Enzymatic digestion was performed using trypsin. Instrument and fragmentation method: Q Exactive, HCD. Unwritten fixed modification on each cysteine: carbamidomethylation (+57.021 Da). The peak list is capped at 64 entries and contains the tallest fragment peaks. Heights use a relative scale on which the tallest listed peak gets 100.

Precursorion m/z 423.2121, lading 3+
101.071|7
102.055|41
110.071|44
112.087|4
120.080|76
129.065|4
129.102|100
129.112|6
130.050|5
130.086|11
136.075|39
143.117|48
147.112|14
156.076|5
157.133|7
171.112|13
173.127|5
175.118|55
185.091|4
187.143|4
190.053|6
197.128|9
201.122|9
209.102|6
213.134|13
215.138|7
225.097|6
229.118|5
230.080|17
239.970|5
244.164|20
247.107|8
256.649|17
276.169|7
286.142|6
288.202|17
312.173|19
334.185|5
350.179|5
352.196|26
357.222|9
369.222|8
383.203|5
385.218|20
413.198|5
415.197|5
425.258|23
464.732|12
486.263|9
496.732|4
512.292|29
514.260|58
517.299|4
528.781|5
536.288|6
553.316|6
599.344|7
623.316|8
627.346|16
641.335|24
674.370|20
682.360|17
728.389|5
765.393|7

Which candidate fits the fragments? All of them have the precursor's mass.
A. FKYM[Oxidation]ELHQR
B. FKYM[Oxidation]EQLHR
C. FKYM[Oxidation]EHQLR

Answer B: FKYM[Oxidation]EQLHR.

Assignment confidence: very high, 99%
Interpreted peaks: imm Q = 101.07, imm E = 102.06, imm H = 110.07, imm R-17 = 112.09, imm F = 120.08, imm R = 129.11, imm Y = 136.08, y_1 = 175.12, y_3^2 = 213.13, b_2 = 276.17, y_2 = 312.17, y_6-64^2 = 383.20, y_6^2 = 415.20, y_3 = 425.26, y_7-64^2 = 464.73, y_7^2 = 496.73, y_4-17 = 536.29, y_4 = 553.32, y_5 = 682.36, y_6-64 = 765.39